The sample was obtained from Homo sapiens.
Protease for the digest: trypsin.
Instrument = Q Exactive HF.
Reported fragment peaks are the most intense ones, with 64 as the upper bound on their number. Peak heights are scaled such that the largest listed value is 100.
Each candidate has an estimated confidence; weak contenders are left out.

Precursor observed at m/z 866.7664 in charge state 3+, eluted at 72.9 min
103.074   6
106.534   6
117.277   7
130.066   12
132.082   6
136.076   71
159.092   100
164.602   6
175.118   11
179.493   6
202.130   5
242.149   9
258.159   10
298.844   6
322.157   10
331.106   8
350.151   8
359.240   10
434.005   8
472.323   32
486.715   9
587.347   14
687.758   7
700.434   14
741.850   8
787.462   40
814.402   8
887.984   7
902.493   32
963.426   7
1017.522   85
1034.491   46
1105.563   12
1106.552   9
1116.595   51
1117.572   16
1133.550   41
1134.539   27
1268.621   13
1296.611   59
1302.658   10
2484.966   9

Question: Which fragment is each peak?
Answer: y1 = 175.118, y3 = 359.240, y4 = 472.323, y5 = 587.347, y6 = 700.434, y7 = 787.462, y8 = 902.493, y9 = 1017.522, y10 = 1116.595, y11 = 1302.658, b3 = 242.149, b8 = 814.402, b10 = 1034.491, b11 = 1133.550, b12 = 1296.611, b13++ = 741.850, a11 = 1105.563, a12 = 1268.621, int. YW-CO = 322.157, int. YW = 350.151, imm Y = 136.076, imm W = 159.092

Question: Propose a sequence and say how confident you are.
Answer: GLAVDRSDGYVYWVDDSLDIIAR [0.99]

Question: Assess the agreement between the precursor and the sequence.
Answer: That is an error of +0.5 ppm, since the calculated m/z is 866.7660.

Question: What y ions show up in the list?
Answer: y1, y3, y4, y5, y6, y7, y8, y9, y10 and y11.

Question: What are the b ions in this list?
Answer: b3, b8, b10, b11, b12 and b13.